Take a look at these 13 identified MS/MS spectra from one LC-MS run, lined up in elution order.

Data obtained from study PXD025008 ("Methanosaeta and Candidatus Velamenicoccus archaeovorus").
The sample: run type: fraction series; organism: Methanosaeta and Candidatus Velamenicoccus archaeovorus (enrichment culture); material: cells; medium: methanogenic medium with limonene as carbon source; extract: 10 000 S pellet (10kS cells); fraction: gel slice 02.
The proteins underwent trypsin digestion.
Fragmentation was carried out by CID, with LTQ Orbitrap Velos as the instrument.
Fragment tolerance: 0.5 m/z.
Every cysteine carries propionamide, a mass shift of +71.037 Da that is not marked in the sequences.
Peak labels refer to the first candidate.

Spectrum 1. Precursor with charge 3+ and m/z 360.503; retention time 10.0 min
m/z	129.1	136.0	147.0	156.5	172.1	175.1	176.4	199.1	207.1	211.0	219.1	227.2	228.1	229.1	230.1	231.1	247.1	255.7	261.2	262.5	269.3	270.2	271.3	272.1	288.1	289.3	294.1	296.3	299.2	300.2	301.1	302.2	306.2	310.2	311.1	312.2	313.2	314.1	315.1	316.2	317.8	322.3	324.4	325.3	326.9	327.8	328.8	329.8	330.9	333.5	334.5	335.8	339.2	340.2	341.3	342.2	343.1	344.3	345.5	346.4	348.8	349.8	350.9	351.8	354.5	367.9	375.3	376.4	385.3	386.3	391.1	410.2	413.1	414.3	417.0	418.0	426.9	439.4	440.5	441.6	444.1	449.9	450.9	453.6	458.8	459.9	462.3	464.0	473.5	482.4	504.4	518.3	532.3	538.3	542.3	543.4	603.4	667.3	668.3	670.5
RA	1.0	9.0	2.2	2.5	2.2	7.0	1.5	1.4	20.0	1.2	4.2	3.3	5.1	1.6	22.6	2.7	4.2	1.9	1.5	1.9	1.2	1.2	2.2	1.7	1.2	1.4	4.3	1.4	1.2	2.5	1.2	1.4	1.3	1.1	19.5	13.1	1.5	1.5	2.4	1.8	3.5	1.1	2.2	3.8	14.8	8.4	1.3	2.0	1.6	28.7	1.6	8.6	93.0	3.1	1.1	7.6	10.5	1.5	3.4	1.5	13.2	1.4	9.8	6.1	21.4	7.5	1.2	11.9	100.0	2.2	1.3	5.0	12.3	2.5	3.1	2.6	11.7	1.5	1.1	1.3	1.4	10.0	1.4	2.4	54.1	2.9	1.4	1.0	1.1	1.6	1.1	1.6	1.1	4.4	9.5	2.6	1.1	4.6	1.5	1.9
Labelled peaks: y1 = 175.1, y2 = 312.2, y3 = 413.1, y3^2+ = 207.1, y4 = 542.3, y5^2+ = 335.8, y6^2+ = 385.3, y7^2+ = 458.8, b2 = 311.1, b3 = 410.2, b4 = 538.3, b5 = 667.3, y5-18^2+ = 326.9, y7-18^2+ = 449.9, p-18^3+ = 354.5, Imm-Y = 136.0, y3 isotope = 414.3, y4 isotope = 543.4, b5 isotope = 668.3
Candidates:
#1 YM(ox)VQETHR (99%)

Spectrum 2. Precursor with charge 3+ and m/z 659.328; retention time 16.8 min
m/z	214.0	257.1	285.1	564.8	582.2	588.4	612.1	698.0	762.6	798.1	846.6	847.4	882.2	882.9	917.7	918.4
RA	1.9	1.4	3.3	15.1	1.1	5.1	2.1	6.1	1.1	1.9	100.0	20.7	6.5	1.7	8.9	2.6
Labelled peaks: y12^2+ = 698.0, y15^2+ = 846.6, y15^3+ = 564.8, y16^2+ = 882.2, y16^3+ = 588.4, y17^2+ = 917.7, y17^3+ = 612.1, b3 = 214.0, b4 = 285.1, b7 = 582.2
Candidates:
#1 AAAAPAEPQPQPQEDAKEK (90%)

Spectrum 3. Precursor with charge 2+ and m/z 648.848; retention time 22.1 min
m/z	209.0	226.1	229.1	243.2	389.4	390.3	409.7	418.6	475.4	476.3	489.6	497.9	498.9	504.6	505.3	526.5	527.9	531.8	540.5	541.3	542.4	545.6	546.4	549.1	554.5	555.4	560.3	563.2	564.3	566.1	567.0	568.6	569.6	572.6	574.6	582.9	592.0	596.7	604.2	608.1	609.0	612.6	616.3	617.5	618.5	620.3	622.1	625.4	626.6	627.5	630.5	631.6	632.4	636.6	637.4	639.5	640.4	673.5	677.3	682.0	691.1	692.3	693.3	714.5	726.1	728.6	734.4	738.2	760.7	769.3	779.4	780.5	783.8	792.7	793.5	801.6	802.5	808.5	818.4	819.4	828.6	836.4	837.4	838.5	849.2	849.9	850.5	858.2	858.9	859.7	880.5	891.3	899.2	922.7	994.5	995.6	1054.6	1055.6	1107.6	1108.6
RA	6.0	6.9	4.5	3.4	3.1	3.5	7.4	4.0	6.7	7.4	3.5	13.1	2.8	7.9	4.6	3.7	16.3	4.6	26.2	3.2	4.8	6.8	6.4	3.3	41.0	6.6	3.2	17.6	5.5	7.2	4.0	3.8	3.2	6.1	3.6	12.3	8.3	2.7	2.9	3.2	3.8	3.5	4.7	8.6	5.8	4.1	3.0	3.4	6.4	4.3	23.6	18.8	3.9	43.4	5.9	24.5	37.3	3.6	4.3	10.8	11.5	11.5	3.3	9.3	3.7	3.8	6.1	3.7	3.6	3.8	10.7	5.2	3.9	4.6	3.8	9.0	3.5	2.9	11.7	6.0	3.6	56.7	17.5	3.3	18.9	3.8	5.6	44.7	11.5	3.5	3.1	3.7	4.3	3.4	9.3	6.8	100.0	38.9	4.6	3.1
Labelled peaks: y5 = 617.5, y6 = 714.5, y7 = 828.6, y9 = 1054.6, y9^2+ = 527.9, y10^2+ = 592.0, b2 = 243.2, b2-17 = 226.1, y9 isotope = 1055.6
Candidates:
#1 NKPENPLISER (90%)

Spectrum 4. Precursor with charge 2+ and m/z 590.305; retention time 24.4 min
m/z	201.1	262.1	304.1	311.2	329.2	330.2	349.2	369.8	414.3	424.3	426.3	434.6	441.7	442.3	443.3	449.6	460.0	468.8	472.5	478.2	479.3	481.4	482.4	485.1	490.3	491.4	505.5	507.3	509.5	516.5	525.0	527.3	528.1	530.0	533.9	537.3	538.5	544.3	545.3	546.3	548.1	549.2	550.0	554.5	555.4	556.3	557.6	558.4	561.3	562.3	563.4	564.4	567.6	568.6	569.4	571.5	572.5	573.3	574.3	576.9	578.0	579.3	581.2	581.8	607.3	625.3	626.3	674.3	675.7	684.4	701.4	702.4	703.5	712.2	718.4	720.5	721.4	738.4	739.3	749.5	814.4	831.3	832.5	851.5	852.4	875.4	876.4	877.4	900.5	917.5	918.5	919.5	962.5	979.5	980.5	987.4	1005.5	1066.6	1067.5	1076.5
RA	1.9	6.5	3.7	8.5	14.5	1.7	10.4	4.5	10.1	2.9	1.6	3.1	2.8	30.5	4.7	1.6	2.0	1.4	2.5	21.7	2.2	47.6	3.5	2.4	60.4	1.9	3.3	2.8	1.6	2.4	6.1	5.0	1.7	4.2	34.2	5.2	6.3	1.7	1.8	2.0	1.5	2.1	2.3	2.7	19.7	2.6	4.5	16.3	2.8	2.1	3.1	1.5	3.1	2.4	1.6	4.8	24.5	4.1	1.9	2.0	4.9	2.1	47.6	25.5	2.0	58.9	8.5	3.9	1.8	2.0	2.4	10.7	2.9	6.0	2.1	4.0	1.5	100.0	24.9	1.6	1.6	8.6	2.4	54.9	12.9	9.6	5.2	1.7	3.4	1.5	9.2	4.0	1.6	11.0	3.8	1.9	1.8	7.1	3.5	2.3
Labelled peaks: y2 = 262.1, y3 = 349.2, y4 = 478.2, y5 = 625.3, y6 = 738.4, y7 = 851.5, y8 = 979.5, y8^2+ = 490.3, y9 = 1066.6, y9^2+ = 533.9, b3 = 329.2, b4 = 442.3, b5 = 555.4, b6 = 702.4, b7 = 831.3, b8 = 918.5, b9 = 1005.5, y8-18^2+ = 481.4, b3-18 = 311.2, b4-18 = 424.3, b5-18 = 537.3, b6-18 = 684.4, b8-18 = 900.5, a4 = 414.3, p-18^2+ = 581.2, b4 isotope = 443.3, y4 isotope = 479.3, b5 isotope = 556.3, y5 isotope = 626.3, b6 isotope = 703.5, y6 isotope = 739.3, b7 isotope = 832.5, y7 isotope = 852.4, b8 isotope = 919.5, y8 isotope = 980.5, y9 isotope = 1067.5
Candidates:
#1 ISQIIM(ox)ESSR (99%)

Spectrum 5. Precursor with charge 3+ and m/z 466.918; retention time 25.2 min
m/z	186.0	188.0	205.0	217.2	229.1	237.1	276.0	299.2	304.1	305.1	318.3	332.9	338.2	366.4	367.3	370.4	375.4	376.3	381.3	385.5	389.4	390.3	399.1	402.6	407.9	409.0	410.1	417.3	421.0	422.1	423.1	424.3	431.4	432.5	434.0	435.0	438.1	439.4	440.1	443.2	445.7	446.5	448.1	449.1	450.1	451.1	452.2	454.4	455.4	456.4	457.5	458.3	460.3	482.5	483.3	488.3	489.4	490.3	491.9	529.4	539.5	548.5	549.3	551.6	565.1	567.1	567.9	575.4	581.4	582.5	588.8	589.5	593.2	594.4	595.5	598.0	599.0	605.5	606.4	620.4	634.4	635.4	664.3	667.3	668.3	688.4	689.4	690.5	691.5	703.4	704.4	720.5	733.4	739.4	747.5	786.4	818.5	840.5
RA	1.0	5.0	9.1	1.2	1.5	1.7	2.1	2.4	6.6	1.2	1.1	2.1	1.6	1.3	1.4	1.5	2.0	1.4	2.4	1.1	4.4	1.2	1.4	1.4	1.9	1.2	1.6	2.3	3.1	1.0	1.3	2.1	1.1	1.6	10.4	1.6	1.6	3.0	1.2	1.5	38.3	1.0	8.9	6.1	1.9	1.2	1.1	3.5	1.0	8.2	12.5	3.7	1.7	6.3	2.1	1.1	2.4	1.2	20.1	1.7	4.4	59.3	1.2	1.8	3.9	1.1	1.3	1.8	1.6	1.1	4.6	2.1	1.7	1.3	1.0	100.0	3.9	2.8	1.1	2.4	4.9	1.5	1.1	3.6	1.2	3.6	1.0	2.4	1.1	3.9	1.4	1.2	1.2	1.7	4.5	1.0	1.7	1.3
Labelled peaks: y3 = 381.3, y8^2+ = 421.0, y9^2+ = 456.4, y10^2+ = 491.9, y11^2+ = 548.5, y12^2+ = 598.0, b2 = 205.0, b3 = 304.1, b4 = 417.3, a3 = 276.0, y13^3+ or y9-17^2+ = 448.1
Candidates:
#1 GM(ox)VLAATGSITPHK (99%)

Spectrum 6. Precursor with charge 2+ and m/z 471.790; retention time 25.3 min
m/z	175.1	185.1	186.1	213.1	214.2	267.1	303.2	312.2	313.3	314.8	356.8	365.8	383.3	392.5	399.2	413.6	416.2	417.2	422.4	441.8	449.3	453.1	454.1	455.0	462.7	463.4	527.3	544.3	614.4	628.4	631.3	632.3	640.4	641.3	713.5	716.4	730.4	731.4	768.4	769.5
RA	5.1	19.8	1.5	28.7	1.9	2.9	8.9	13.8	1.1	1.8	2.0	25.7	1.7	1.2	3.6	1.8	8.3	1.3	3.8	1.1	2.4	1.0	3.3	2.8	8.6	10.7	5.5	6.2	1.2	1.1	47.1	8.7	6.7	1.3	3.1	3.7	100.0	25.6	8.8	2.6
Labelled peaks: y1 = 175.1, y2 = 303.2, y3 = 416.2, y4 = 544.3, y5 = 631.3, y6 = 730.4, y6^2+ = 365.8, y7^2+ = 422.4, b2 = 213.1, b3 = 312.2, b6 = 640.4, b7 = 768.4, y6-17 = 713.5, y6-18^2+ = 356.8, a2 = 185.1, p-18^2+ = 462.7, y3 isotope = 417.2, y5 isotope = 632.3, b6 isotope = 641.3, y6 isotope = 731.4, b7 isotope = 769.5
Candidates:
#1 VIVSQLQR (99%)

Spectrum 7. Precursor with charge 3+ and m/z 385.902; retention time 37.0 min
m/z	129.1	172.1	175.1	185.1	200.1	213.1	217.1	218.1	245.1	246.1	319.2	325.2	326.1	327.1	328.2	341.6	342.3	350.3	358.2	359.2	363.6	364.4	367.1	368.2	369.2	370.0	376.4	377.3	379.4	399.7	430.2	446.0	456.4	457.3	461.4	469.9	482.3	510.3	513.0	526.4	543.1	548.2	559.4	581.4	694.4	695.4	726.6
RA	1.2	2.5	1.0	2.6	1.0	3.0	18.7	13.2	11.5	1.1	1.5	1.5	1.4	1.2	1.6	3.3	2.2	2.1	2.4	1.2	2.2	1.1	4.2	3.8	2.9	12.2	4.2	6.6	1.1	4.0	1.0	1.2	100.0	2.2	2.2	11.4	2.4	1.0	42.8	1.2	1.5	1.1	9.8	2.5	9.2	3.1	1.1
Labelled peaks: y6^2+ = 350.3, y7^2+ = 399.7, y8^2+ = 456.4, y9^2+ = 513.0, b2 = 245.1, b3 = 358.2, b6^2+ = 363.6, b8^2+ = 469.9, a2 = 217.1
Candidates:
#1 MIIVLRPDAK (99%)

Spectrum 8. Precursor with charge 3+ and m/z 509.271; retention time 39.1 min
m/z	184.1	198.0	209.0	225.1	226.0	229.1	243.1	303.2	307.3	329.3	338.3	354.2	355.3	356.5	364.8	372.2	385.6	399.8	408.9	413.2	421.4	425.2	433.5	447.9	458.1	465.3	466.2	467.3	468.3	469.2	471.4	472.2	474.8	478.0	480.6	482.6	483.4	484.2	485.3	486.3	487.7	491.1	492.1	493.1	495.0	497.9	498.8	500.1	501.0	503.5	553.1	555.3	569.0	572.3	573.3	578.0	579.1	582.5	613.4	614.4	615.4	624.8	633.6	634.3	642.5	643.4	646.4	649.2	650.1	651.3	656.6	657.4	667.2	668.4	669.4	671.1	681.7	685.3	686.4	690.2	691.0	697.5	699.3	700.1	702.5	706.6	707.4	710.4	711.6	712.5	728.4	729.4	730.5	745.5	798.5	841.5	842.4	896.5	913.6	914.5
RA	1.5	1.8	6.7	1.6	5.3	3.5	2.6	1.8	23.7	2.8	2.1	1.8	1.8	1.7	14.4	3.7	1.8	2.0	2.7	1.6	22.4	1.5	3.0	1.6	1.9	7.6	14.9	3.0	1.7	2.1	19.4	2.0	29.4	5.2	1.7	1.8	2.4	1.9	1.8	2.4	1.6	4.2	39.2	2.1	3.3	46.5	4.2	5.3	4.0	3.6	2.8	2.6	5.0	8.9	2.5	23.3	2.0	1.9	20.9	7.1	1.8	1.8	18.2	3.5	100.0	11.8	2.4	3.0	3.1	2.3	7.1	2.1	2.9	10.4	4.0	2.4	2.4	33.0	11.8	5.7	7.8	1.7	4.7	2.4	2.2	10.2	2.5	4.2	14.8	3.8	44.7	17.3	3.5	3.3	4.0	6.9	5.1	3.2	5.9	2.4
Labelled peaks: y3 = 466.2, y4 = 613.4, y4^2+ = 307.3, y5 = 728.4, y5^2+ = 364.8, y6 = 841.5, y6^2+ = 421.4, y9^2+ = 578.0, y10^2+ = 642.5, y11^2+ = 706.6, y11^3+ = 471.4, b2 = 243.1, b3 = 372.2, b5 = 572.3, b6 = 685.3, y10-18^2+ = 633.6, b5-17 = 555.3, y3 isotope = 467.3, b5 isotope = 573.3, y4 isotope = 614.4, b6 isotope = 686.4, y5 isotope = 729.4
Candidates:
#1 NKEEALIDFYRK (99%)

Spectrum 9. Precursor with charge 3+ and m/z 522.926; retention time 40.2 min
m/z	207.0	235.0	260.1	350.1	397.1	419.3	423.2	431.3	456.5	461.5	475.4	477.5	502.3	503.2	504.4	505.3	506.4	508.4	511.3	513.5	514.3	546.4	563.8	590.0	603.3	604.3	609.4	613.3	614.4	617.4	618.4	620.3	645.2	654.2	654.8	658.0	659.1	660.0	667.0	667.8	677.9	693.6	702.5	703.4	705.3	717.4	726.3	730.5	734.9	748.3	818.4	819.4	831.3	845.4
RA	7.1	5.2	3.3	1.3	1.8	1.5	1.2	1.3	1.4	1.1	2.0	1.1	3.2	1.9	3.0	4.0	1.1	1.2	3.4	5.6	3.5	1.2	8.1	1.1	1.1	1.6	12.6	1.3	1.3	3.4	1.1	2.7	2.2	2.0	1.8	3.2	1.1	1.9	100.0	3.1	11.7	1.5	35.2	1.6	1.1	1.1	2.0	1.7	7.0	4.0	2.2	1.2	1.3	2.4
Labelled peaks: y2 = 260.1, y4 = 502.3, y5 = 617.4, y7 = 845.4, y10^2+ = 609.4, y11^2+ = 667.0, y12^2+ = 702.5, b2 = 235.0, b11^2+ = 654.2, a2 = 207.0, y5 isotope = 618.4
Candidates:
#1 YADSREDLDLEIK (99%)

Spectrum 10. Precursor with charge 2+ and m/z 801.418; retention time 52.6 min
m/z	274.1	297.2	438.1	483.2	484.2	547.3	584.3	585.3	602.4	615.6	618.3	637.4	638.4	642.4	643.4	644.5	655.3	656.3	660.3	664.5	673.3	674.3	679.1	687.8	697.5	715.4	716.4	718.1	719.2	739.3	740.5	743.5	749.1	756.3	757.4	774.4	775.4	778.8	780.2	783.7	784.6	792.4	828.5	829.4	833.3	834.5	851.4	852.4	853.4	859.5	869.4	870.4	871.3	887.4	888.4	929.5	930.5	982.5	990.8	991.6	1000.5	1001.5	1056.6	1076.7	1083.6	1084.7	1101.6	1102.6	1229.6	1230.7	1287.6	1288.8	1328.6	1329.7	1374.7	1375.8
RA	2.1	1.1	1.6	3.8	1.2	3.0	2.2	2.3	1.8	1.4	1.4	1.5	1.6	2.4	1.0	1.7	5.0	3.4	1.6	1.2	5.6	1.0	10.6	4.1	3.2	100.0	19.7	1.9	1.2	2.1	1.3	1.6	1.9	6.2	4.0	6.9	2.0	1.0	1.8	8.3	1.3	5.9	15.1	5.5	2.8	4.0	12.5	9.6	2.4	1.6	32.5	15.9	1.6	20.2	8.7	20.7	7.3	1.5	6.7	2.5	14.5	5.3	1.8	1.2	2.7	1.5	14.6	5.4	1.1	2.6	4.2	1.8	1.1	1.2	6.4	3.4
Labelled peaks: y2 = 274.1, y5 = 547.3, y6 = 618.3, y7 = 715.4, y8 = 828.5, y9 = 929.5, y10 = 1000.5, y11 = 1101.6, y12 = 1287.6, y13 = 1374.7, y13^2+ = 687.8, b6 = 673.3, b7 = 774.4, b8 = 887.4, y7-18 = 697.5, y11-18 = 1083.6, y13-18^2+ = 679.1, b4-18 = 483.2, b5-18 = 584.3, b5-17 = 585.3, b6-18 = 655.3, b7-18 = 756.3, b8-18 = 869.4, p-18^2+ = 792.4, b6 isotope = 674.3, y7 isotope = 716.4, b7 isotope = 775.4, y8 isotope = 829.4, b8 isotope = 888.4, y9 isotope = 930.5, y10 isotope = 1001.5, y11-18 isotope = 1084.7, y11 isotope = 1102.6, y12 isotope = 1288.8, y13 isotope = 1375.8
Candidates:
#1 NISWTATLPAGTDVR (99%)

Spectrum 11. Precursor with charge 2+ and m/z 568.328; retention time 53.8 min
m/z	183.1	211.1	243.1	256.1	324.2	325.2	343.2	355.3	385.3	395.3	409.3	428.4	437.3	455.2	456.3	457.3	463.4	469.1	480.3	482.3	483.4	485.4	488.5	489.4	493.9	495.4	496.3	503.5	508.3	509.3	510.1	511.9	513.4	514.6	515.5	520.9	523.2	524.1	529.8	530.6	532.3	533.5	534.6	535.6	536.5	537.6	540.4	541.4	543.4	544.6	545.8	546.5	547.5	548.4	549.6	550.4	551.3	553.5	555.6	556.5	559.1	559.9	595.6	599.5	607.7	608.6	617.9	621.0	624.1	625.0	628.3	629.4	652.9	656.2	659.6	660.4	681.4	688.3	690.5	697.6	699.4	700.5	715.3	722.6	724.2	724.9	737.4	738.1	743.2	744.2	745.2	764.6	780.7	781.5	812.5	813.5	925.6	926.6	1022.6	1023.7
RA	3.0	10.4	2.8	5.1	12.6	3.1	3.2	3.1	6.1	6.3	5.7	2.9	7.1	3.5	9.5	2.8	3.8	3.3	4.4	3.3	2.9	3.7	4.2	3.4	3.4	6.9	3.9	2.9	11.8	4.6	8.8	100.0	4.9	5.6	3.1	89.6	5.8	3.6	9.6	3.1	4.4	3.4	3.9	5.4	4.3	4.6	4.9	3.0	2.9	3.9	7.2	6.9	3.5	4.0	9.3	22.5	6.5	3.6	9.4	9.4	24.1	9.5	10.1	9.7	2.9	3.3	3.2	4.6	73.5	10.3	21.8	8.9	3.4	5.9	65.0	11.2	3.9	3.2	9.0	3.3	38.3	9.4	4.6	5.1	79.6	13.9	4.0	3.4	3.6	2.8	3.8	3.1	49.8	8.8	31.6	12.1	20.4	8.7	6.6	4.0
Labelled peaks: y5 = 628.3, y6 = 699.4, y7 = 812.5, y8 = 925.6, y9 = 1022.6, y9^2+ = 511.9, b2 = 211.1, b3 = 324.2, b4 = 437.3, b5 = 508.3, a2 = 183.1, a4 = 409.3, b5 isotope = 509.3, y5 isotope = 629.4, y6 isotope = 700.5, y7 isotope = 813.5, y8 isotope = 926.6, y9 isotope = 1023.7
Candidates:
#1 IPIIAGFNYK (95%)

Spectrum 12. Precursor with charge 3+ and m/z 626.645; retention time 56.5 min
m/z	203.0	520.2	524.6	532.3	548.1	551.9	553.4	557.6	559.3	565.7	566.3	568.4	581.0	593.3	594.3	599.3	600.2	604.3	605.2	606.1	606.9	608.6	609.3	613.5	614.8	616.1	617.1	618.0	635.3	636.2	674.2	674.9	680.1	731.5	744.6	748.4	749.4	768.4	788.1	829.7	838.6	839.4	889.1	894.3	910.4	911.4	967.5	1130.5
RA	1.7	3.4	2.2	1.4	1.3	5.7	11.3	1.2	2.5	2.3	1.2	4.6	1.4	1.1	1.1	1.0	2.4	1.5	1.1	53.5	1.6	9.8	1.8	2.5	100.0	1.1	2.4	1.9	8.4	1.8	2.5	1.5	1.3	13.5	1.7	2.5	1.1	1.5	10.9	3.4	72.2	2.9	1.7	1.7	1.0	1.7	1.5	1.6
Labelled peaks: y4 = 520.2, y5 = 635.3, y6 = 748.4, y8^2+ = 524.6, y9^2+ = 568.4, y11^2+ = 674.2, y12^2+ = 731.5, y14^2+ = 838.6, b10^2+ = 565.7, y5-18 = 617.1, y14-18^3+ = 553.4, y13^2+ or b14^2+ = 788.1, y5 isotope = 636.2, y6 isotope = 749.4
Candidates:
#1 TTTLNVLSHYIDESER (99%)

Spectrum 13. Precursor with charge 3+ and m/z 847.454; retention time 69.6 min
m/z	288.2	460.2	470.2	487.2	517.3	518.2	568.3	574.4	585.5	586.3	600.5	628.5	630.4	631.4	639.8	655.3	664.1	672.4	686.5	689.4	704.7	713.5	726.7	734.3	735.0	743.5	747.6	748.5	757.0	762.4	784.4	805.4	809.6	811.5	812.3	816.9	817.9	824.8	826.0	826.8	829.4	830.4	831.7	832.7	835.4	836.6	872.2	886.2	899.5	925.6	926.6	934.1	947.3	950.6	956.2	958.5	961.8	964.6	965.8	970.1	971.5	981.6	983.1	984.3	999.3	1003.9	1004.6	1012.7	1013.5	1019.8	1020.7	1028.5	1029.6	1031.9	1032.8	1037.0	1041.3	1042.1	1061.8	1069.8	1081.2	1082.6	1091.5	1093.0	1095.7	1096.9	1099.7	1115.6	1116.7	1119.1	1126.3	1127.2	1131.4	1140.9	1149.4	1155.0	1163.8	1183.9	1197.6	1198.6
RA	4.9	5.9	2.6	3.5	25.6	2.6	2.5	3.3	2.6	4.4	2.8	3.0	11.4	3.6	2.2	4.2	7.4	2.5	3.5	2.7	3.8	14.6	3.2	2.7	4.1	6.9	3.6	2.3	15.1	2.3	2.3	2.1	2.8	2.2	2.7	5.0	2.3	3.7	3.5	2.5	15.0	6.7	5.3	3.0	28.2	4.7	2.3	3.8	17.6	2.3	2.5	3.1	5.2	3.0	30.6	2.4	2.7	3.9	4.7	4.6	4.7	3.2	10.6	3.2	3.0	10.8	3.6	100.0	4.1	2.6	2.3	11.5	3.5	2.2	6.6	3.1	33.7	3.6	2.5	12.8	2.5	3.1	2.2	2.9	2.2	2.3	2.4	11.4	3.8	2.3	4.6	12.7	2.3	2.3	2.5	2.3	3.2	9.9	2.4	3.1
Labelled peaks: y2 = 288.2, y4 = 460.2, y5 = 517.3, y6 = 630.4, y7 = 743.5, y9 = 971.5, y10 = 1028.5, y11 = 1115.6, b11 = 1198.6, b14^2+ = 713.5, b15^2+ = 757.0, b18^2+ = 899.5, b19^2+ = 956.2, b20^2+ = 1012.7, b21^2+ = 1041.3, b22^2+ = 1069.8, b23^2+ = 1127.2, b24^2+ = 1183.9, b20-18^2+ or b20-17^2+ = 1003.9, y5 isotope = 518.2, y6 isotope = 631.4, y11 isotope = 1116.7
Candidates:
#1 NLVRPFADGEVGAVSGDLILGGDLR (99%)